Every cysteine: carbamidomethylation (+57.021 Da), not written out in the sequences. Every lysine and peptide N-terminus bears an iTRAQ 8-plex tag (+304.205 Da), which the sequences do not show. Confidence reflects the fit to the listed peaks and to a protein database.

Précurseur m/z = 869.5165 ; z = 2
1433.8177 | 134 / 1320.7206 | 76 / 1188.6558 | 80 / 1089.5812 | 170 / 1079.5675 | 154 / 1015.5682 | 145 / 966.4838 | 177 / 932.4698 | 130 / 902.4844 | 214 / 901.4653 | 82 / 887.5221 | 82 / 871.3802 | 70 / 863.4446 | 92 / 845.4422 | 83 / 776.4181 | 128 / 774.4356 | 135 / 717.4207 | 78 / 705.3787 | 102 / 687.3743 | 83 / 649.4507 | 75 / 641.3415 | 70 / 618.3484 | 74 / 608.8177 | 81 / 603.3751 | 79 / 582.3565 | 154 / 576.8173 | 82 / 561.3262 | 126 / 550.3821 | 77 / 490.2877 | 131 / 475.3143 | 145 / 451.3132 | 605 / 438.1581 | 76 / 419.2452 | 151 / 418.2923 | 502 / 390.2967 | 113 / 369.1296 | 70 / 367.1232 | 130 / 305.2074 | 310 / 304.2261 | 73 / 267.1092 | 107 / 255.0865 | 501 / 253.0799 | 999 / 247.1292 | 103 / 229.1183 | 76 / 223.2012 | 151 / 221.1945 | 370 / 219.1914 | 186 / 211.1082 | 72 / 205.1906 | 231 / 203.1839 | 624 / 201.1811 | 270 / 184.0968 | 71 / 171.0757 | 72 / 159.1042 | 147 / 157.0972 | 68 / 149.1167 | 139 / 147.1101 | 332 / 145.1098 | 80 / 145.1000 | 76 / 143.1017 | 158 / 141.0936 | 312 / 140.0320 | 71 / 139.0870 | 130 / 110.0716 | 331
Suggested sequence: LGQNGISDVVK
Match confidence: 0.99
Close rivals: none
Modifications: only the fixed ones; Precursor error: -3.5 ppm; Share of listed intensity explained: 20%; Specificity: one end was not made by the enzyme; Order not shown by the fragments: S7-D8
Explained peaks:
451.3132 → y1
550.3821 → y2
649.4507 → y3
1320.7206 → y10
418.2923 → b1
475.3143 → b2
603.3751 → b3
717.4207 → b4
774.4356 → b5
887.5221 → b6
1089.5812 → b8
1188.6558 → b9
390.2967 → a1

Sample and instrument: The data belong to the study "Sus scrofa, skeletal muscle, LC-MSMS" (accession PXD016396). In terms of species, the sample is from Sus scrofa domesticus. Experimental condition: run type: fraction series; strain: Duroc x Landrace x Large White crossbred; material: longissimus dorsi skeletal muscle; multiplexed diets: control (1.31% lysine), lysine deficiency (0.83% lysine), lysine rescue, pooled reference; fraction: 14. Proteins were proteolysed with trypsin. Run on Orbitrap Fusion, fragmented with HCD.